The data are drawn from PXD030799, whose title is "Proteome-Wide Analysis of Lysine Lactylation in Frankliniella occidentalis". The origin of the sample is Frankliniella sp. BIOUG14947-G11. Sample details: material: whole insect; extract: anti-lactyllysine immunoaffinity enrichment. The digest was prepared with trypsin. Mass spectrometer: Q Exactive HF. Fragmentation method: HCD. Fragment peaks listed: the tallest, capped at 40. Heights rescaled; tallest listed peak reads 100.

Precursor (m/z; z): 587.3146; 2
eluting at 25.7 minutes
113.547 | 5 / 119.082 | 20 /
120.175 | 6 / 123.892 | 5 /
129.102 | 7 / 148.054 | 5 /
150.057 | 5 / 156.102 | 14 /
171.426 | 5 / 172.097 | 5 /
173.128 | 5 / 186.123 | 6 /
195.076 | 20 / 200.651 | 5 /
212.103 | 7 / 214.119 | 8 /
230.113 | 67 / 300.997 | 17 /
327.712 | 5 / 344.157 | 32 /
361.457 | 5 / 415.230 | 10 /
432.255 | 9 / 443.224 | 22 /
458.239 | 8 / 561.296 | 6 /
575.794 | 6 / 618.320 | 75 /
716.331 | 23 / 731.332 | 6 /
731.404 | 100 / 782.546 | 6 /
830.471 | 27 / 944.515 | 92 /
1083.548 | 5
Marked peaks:
186.123,internal-NV-CO
212.103,b2-H2O
214.119,internal-NV
230.113,b2
344.157,b3
415.230,y3-NH3
432.255,y3
443.224,b4
561.296,y4
618.320,y5
731.404,y6
830.471,y7
944.515,y8
Ranked matches:
1. TQNVLGEK[Lactyl]GR: 90%
Modifications: lactylation on K8 | Formula: C48H84N16O18 | Calculated monoisotopic mass: 1172.6149 Da | Matched intensity: 71% | Backbone bonds with an ion: 6 of 9 | Observed mass: 1172.615 Da